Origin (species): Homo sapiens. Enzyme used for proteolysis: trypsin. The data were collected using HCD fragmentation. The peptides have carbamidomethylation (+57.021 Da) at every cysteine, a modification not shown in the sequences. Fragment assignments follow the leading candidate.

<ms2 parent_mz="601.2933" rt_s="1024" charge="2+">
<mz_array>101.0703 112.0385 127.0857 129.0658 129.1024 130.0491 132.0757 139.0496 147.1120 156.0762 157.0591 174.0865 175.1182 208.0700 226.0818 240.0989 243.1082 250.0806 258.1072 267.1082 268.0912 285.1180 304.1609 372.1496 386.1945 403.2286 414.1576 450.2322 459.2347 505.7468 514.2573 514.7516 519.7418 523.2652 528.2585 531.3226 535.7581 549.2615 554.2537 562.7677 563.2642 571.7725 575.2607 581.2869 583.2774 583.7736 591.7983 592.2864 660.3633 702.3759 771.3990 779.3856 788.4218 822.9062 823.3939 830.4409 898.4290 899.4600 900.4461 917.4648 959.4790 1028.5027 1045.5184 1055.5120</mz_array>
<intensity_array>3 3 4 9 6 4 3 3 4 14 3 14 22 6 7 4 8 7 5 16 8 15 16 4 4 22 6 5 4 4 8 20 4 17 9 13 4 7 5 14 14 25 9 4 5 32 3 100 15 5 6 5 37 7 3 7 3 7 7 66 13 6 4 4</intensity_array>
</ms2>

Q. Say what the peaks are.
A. 592.2864 -> precursor-H2O++, 917.4648 -> y7, 788.4218 -> y6, 175.1182 -> y1, 403.2286 -> y3, 514.7516 -> y8-NH3++, 523.2652 -> y8++, 304.1609 -> y2, 267.1082 -> b2-H2O, 285.1180 -> b2, 660.3633 -> y5, 531.3226 -> y4, 129.0658 -> a1, 514.2573 -> y8-H2O++, 268.0912 -> b2-NH3, 900.4461 -> y7-NH3, 899.4600 -> y7-H2O, 771.3990 -> y6-NH3, 414.1576 -> b3, 1028.5027 -> y8-NH3, 258.1072 -> int QE, 450.2322 -> y7-H2O++, 240.0989 -> int QE-H2O, 1045.5184 -> y8, 459.2347 -> y7++, 157.0591 -> b1, 101.0703 -> immonium Q, 898.4290 -> b7

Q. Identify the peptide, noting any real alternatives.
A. [Acetyl]-NQEQEKVER
How sure: 99%